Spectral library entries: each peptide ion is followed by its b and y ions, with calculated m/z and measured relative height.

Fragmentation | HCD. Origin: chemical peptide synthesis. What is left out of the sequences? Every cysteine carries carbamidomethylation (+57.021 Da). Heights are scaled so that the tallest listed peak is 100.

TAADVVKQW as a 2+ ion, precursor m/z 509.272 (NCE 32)
173.092;100% <b_2>
205.097;19% <y_1>
244.129;13% <b_3>
330.197;2% <y_5(2+)>
333.156;21% <y_2>
359.156;20% <b_4>
458.225;8% <b_5>
461.251;45% <y_3>
557.293;3% <b_6>
560.319;24% <y_4>
659.388;11% <y_5>
774.414;14% <y_6>
813.446;8% <b_8>
845.452;18% <y_7>
916.489;2% <y_8>

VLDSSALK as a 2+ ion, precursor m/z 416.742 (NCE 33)
147.113;21% <y_1>
213.160;16% <b_2>
260.197;21% <y_2>
328.187;1% <b_3>
331.234;8% <y_3>
418.266;8% <y_4>
505.298;25% <y_5>
620.325;100% <y_6>
733.409;43% <y_7>

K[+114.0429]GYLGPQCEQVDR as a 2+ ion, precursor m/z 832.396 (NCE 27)
175.119;8% <y_1>
290.146;6% <y_2>
300.167;8% <b_2>
389.214;4% <y_3>
463.230;29% <b_3>
516.232;2% <y_8(2+)>
517.273;4% <y_4>
576.314;48% <b_4>
633.336;19% <b_5>
646.315;5% <y_5>
682.817;4% <y_11(2+)>
806.346;6% <y_6>
858.447;6% <b_7>
1031.458;42% <y_8>
1088.479;100% <y_9>
1147.520;3% <b_9>
1201.563;34% <y_10>
1275.579;2% <b_10>
1364.626;14% <y_11>
1374.647;3% <b_11>
1421.648;8% <y_12>
1489.674;3% <b_12>

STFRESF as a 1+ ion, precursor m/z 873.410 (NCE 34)
189.087;41% <b_2>
253.118;21% <y_2>
492.257;100% <b_4>
538.262;18% <y_4>
621.299;50% <b_5>
685.330;21% <y_5>
708.331;38% <b_6>

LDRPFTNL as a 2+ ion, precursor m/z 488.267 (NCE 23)
132.102;62% <y_1>
229.118;25% <b_2>
246.145;40% <y_2>
347.193;8% <y_3>
365.698;12% <b_6(2+)>
385.219;27% <b_3>
422.719;50% <b_7(2+)>
591.314;15% <y_5>
629.341;38% <b_5>
730.388;85% <b_6>
747.415;13% <y_6>
844.431;100% <b_7>
862.442;23% <y_7>

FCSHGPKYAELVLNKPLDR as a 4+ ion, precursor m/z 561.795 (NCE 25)
175.119;16% <y_1>
250.645;11% <y_4(2+)>
308.106;16% <b_2>
428.256;5% <y_7(2+)>
500.283;74% <y_4>
534.332;11% <y_9(2+)>
571.661;11% <y_15(3+)>
589.258;11% <b_10(2+)>
598.854;11% <y_10(2+)>
617.348;5% <y_16(3+)>
634.372;11% <y_11(2+)>
645.800;37% <b_11(2+)>
646.358;100% <y_17(3+)>
690.687;11% <b_18(3+)>
695.335;42% <b_12(2+)>
699.702;63% <y_18(3+)>
715.904;11% <y_12(2+)>
742.421;16% <y_6>
751.877;16% <b_13(2+)>
808.898;11% <b_14(2+)>
855.505;5% <y_7>

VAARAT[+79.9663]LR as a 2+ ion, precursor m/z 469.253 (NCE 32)
171.113;30% <b_2>
175.119;75% <y_1>
242.150;4% <b_3>
288.203;100% <y_2>
384.200;3% <y_6(2+)>
398.251;30% <b_4>
419.718;7% <y_7(2+)>
540.254;2% <y_4>
650.302;2% <b_6>
767.392;3% <y_6>
838.430;4% <y_7>

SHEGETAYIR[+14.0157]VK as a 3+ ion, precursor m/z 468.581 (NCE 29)
147.113;8% <y_1>
225.098;58% <b_2>
246.181;4% <y_2>
265.195;8% <y_4(2+)>
270.606;3% <b_5(2+)>
321.130;7% <b_6(2+)>
346.726;40% <y_5(2+)>
354.141;16% <b_3>
356.648;3% <b_7(2+)>
382.245;16% <y_6(2+)>
411.162;6% <b_4>
416.298;27% <y_3>
432.769;15% <y_7(2+)>
497.290;1% <y_8(2+)>
525.801;19% <y_9(2+)>
529.382;77% <y_4>
540.205;28% <b_5>
579.781;10% <b_10(2+)>
590.322;40% <y_10(2+)>
629.315;5% <b_11(2+)>
641.253;32% <b_6>
692.445;100% <y_5>
712.290;29% <b_7>
763.482;27% <y_6>
864.530;8% <y_7>
875.353;7% <b_8>